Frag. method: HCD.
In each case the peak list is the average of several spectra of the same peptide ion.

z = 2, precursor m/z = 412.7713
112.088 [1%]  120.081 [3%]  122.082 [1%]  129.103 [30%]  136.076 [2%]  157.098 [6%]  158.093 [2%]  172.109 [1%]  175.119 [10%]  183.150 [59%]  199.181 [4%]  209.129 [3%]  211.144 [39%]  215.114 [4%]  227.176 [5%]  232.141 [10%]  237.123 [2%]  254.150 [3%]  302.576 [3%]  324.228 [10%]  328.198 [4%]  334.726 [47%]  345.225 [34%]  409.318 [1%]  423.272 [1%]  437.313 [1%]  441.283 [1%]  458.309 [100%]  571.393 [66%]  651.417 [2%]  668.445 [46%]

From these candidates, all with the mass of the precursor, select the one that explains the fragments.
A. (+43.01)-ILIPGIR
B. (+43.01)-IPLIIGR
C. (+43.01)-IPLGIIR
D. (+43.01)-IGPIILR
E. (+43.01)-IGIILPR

Answer: B ((+43.01)-IPLIIGR). b and y ions matched to peaks: 5 for A, 9 for B, 7 for C, 4 for D and 4 for E.

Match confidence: 99%
What each peak is: 458.309 -> y4; 571.393 -> y5; 183.150 -> internal PL-CO; 334.726 -> y6++; 668.445 -> y6; 211.144 -> internal PL; 345.225 -> y3; 129.103 -> a1; 175.119 -> y1; 232.141 -> y2; 324.228 -> internal PLI; 157.098 -> b1; 227.176 -> internal LI; 215.114 -> y2-NH3; 199.181 -> internal LI-CO; 328.198 -> y3-NH3; 254.150 -> b2; 158.093 -> y1-NH3; 651.417 -> y6-NH3; 437.313 -> internal PLII; 112.088 -> immonium R-NH3; 441.283 -> y4-NH3